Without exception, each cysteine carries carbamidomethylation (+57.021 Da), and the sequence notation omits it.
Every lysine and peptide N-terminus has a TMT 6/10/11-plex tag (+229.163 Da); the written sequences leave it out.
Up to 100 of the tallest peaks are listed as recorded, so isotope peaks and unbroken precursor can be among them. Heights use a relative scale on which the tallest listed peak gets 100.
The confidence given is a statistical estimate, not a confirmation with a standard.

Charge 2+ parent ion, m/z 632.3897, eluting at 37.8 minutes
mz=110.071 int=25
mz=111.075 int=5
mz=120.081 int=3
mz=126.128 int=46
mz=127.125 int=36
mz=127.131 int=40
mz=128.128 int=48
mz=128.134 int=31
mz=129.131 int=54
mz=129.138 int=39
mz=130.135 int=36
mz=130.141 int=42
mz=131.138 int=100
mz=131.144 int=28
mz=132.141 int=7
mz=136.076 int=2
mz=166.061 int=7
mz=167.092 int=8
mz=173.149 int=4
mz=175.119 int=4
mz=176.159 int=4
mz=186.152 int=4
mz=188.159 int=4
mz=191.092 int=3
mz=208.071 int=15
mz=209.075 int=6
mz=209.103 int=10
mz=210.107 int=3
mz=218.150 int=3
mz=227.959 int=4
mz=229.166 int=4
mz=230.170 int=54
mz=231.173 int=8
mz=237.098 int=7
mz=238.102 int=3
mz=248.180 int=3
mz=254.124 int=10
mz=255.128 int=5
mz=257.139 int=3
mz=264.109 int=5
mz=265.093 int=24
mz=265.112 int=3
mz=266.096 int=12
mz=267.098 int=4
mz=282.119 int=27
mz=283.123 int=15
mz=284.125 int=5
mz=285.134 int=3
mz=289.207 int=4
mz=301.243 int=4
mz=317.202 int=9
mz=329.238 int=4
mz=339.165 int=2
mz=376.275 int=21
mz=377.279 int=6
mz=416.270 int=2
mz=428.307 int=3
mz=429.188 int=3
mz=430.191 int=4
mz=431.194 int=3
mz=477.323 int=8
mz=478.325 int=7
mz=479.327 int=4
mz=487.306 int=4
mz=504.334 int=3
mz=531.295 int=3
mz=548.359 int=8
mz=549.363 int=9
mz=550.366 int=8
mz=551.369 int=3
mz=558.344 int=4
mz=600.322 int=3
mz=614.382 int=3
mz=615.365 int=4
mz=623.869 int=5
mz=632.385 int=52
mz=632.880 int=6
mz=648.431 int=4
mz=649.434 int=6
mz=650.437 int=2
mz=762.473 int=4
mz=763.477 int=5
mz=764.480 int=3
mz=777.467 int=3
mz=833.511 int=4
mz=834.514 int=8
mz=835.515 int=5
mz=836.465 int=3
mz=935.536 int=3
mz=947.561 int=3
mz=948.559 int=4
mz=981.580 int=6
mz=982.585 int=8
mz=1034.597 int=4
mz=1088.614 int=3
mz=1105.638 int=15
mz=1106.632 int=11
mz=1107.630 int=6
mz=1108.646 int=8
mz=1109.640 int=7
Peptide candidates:
* SVAATTQK (confidence 0.90)
Formula: C49[13C]8H100N12[15N]2O17
Calculated monoisotopic mass: 1262.7600 Da
Cleavages seen: 6 of 7
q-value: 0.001
Observed mass: 1262.765 Da
Fragment assignments:
- tag reporter, 131.138
- tag ion, 230.170
- tag reporter, 129.131
- precursor 2+, 632.385
- tag reporter, 128.128
- tag reporter, 126.128
- tag reporter, 130.141
- tag reporter, 127.131
- tag reporter, 129.138
- tag reporter, 130.135
- tag reporter, 127.125
- tag reporter, 128.134
- tag reporter, 131.144
- y1, 376.275
- b1, 317.202
- tag ion isotope, 231.173
- tag reporter isotope, 132.141
- precursor 2+ isotope, 632.880
- y1 isotope, 377.279
- precursor-NH3 2+, 623.869
- b3, 487.306
- a1, 289.207
- b4, 558.344
- y2, 504.334
- y5, 777.467
- b2, 416.270

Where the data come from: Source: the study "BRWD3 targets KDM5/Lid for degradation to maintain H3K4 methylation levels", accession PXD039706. Organism(s): Drosophila melanogaster. Sample details: material: embryos; time: 18-24 h after egg laying; extract: anti-HA immunoprecipitation; mixed conditions: BRWD3-HA IP and Oregon-R control IP, 3 replicates each. Digestion protease: trypsin. The instrument was Orbitrap Fusion, and the fragmentation method was HCD.